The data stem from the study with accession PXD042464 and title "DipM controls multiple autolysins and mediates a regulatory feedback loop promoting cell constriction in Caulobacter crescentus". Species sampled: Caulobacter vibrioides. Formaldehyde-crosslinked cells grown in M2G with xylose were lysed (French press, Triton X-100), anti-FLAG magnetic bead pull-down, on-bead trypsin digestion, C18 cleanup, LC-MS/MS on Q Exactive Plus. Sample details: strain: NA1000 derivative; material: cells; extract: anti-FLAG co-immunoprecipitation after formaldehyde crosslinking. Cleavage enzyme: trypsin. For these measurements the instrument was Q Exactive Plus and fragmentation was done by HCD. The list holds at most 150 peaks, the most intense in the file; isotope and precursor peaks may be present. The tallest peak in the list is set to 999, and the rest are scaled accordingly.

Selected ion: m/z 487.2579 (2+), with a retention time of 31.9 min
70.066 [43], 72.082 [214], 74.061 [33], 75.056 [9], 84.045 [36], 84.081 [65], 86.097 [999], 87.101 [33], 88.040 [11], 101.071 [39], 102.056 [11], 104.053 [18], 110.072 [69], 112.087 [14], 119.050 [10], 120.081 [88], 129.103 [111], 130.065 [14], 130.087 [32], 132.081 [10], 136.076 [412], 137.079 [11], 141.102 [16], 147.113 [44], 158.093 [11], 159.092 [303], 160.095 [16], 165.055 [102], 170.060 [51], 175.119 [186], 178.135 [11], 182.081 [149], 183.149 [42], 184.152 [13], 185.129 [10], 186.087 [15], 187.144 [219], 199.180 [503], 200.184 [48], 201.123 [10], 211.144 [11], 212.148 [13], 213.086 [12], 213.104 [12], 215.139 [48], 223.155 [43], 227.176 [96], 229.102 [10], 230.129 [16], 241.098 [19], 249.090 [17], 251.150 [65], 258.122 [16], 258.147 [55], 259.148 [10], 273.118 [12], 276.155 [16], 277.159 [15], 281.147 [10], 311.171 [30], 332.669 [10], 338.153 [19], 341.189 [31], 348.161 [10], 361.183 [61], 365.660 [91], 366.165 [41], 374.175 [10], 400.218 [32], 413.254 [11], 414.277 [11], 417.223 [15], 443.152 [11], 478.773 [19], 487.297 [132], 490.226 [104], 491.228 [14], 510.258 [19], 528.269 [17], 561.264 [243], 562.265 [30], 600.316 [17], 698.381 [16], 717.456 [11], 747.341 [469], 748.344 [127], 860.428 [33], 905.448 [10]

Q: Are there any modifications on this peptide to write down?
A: No, none.

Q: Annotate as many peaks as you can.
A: 84.045 = immonium E-H2O, 86.097 = immonium L/I, 87.101 = immonium L/I isotope, 88.040 = immonium D, 102.056 = immonium E, 112.087 = immonium R-NH3, 158.093 = y1-NH3, 159.092 = immonium W, 160.095 = immonium W isotope, 175.119 = y1, 199.180 = a2, 200.184 = a2 isotope, 227.176 = b2, 230.129 = WA-CO internal, 258.122 = WA internal, 273.118 = y2-NH3, 361.183 = y3, 365.660 = y6-NH3++, 366.165 = y6-NH3++ isotope, 374.175 = y6++, 413.254 = b3, 490.226 = y4, 491.228 = y4 isotope, 561.264 = y5, 562.265 = y5 isotope, 747.341 = y6, 748.344 = y6 isotope, 860.428 = y7

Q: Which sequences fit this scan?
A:
- LIWAEADR 0.99

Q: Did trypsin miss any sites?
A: No missed cleavages.